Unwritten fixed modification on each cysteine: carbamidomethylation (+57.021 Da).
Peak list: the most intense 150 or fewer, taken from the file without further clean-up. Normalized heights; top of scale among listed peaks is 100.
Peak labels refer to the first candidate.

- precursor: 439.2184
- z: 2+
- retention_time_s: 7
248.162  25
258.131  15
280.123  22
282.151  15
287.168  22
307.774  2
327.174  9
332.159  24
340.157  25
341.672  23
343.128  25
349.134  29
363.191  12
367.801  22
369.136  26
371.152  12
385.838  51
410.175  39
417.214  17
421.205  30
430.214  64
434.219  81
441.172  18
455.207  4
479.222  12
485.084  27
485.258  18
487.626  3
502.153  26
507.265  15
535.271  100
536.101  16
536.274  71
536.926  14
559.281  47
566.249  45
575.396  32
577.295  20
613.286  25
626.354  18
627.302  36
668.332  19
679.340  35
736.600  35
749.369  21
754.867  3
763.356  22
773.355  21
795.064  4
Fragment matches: 363.191 = y3 +SEK | 434.219 = y4 +A | 535.271 = y5 +T | 749.369 = y7 +DV | 430.214 = precursor-H2O^2 | 536.274 = y5 isotope
Peptide: QDVTASEK (prob. 95%)
Modified residues: none
Chemical formula: C35H60N10O16
Matched intensity: 27%
Protein's organism: Flavobacterium johnsoniae
Observed mass: 876.422 Da
Order taken from the database: D2-V3, S6-K8

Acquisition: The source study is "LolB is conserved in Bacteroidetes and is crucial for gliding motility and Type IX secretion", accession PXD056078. The sample was prepared from Flavobacterium johnsoniae. The peptides come from proteins digested with trypsin. What were the spectra measured on? timsTOF Pro.